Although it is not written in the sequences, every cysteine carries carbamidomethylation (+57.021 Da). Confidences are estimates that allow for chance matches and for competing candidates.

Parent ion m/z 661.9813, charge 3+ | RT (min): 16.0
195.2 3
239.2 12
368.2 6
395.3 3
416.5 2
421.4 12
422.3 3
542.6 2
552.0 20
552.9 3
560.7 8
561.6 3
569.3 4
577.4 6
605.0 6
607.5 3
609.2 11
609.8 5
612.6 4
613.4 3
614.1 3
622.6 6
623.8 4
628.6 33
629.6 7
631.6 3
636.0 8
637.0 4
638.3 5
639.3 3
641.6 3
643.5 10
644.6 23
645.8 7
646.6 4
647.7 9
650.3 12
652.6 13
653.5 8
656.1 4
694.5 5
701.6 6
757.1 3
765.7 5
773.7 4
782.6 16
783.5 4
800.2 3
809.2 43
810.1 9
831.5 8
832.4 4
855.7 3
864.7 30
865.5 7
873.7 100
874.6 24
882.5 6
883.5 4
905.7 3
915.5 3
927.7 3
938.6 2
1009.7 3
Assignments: 421.4 y(3) +VFR, 607.5 y(5) +AD, 694.5 y(6) +S, 831.5 y(7) +H, 552.0 y(9)++ +RD, 609.2 y(10)++ +D, 701.6 y(12)++ +AL, 765.7 y(13)++ +Q, 809.2 y(14)++ +S, 873.7 y(15)++ +E, 628.6 y(16)+++ +H, 239.2 b(2) +TH, 368.2 b(3) +E, 882.5 b(8), 782.6 b(14)++, 905.7 b(16)++ +VF, 422.3 y(3) iso1, 832.4 y(7) iso1, 883.5 b(8) iso1
Peptide candidates:
* THESQALDRDHSADVFR: 0.99
PTMs: none
Calculated monoisotopic mass: 1982.9195 Da
Precursor mass error: +1.3 ppm
Bond coverage: 12 of 16
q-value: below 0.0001
Residues the ladder does not order: A6-L7, R9-D10, A13-D14, V15-F16

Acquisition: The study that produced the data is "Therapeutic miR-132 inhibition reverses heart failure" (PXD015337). Sample source (organism): Rattus norvegicus. Recorded for this sample: material: neonatal rat cardiomyocytes, membrane protein fraction. Digest: trypsin. Instrument | Orbitrap Fusion Lumos. Fragment m/z values are accurate only to about 0.5.